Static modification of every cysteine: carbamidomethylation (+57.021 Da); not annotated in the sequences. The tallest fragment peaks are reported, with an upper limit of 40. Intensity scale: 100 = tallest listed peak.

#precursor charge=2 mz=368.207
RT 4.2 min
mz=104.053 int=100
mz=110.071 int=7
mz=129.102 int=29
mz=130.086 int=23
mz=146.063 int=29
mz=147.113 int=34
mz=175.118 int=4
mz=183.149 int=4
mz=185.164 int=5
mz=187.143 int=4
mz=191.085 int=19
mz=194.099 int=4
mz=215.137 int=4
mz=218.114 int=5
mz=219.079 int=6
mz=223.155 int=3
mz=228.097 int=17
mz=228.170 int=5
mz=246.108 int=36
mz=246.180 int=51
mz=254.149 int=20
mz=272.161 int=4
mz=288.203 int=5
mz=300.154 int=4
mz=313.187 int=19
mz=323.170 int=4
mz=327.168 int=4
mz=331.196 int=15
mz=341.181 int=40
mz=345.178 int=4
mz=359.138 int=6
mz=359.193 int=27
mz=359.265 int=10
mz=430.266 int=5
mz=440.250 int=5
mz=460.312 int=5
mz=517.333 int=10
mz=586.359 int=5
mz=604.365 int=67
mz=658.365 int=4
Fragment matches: imm. M = 104.05, y1-18 = 129.10, y1-17 = 130.09, y1 = 147.11, int. TI-28 = 187.14, a2 = 191.09, int. TI = 215.14, b2 = 219.08, int. SGT-18 = 228.10, y2-18 = 228.17, int. SGT = 246.11, y2 = 246.18, int. GTI-18 = 254.15, int. GTI = 272.16, b4-18 = 359.14, int. SGTI = 359.19, y3 = 359.27, y4 = 460.31, y5 = 517.33, y6-18 = 586.36, y6 = 604.37
Interpretation: MSGTIVK
How sure: 99%
Molecular formula: C31H58N8O10S; Monoisotopic mass: 734.3997 Da; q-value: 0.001

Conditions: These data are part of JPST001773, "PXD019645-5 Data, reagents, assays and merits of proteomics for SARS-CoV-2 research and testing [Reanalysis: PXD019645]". Protease used: trypsin. Measured on Orbitrap Fusion Lumos.